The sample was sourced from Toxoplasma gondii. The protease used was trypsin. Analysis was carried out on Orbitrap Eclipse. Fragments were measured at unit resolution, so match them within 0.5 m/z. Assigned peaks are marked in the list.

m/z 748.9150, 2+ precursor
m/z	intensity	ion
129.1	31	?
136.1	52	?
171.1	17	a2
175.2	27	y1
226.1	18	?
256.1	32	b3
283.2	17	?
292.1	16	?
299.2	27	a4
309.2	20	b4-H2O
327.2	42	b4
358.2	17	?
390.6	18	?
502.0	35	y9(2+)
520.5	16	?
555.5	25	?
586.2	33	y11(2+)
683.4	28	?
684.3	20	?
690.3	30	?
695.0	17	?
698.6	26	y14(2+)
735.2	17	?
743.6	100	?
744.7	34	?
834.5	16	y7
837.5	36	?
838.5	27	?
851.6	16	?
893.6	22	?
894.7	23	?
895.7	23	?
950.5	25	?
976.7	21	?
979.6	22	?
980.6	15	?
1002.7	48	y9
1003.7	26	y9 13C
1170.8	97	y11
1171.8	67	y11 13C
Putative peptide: TPGAPAPATVQALFR
Assignment confidence: 90%
Mods: none | Calculated mass: 1495.8147 Da | Mass error: +0.5 ppm | Explained intensity: 43% | Backbone bonds with an ion: 6 of 14 | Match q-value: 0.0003 | Order not fixed by the main ion series: P2-G3, P5-A6, P7-A8, T9-F14